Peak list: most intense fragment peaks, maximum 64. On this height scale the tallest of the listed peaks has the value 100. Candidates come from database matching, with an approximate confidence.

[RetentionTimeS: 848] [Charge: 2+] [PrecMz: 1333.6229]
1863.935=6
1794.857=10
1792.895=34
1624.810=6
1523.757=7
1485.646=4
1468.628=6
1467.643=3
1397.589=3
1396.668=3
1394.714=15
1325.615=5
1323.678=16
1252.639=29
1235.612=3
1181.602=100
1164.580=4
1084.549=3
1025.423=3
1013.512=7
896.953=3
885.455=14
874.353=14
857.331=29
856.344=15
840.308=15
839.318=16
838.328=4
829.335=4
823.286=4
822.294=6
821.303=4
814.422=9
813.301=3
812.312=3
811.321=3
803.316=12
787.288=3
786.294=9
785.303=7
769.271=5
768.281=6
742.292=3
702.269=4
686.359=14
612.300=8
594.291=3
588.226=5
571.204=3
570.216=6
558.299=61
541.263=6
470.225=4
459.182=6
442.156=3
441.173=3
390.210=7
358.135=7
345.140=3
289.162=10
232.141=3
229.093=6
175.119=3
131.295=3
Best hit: NNETENTAPATEAAAPAQAQQPATGGR, 0.99
Modifications: none
Formula: C107H172N36O44
Error: -0.6 ppm
Explained intensity: 83%
Protein: Small ribosomal subunit protein uS5 (rpsE, A0A2N8I790)
Order taken from the database: P9-A10, P22-A23
Peak assignments: 1181.602 -> y_12, 558.299 -> y_6, 1792.895 -> y_19, 1252.639 -> y_13, 857.331 -> b_8-NH3, 1323.678 -> y_14, 856.344 -> b_8-H2O, 1394.714 -> y_15, 686.359 -> y_7, 874.353 -> b_8, 885.455 -> y_9, 803.316 -> b_7, 289.162 -> y_3, 786.294 -> b_7-NH3, 814.422 -> y_8, 390.210 -> y_4, 785.303 -> b_7-H2O, 1013.512 -> y_10, 1523.757 -> y_16, 358.135 -> b_3, 570.216 -> b_5-H2O, 229.093 -> b_2, 1624.810 -> y_17, 541.263 -> PATEAA internal, 459.182 -> b_4, 1863.935 -> y_20, 1468.628 -> b_15-NH3, 588.226 -> b_5, 1485.646 -> b_15, 702.269 -> b_6, 470.225 -> PATEA internal, 1164.580 -> y_12-NH3, 441.173 -> b_4-H2O, 896.953 -> y_19++, 1235.612 -> y_13-NH3, 1467.643 -> b_15-H2O, 1025.423 -> b_10-NH3, 571.204 -> b_5-NH3, 1084.549 -> y_11, 442.156 -> b_4-NH3, 175.119 -> y_1, 232.141 -> y_2, 1397.589 -> b_14-NH3, 345.140 -> NET internal

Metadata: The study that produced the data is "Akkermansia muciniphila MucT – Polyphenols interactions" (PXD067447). The sample was sourced from Akkermansia muciniphila ATCC BAA-835. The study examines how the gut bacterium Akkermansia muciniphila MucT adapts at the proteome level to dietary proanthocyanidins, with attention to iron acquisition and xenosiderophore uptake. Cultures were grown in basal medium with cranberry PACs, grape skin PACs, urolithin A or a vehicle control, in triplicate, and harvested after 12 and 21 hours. The protease here was trypsin. Fragmentation was carried out by HCD, with Orbitrap Exploris 480 as the instrument.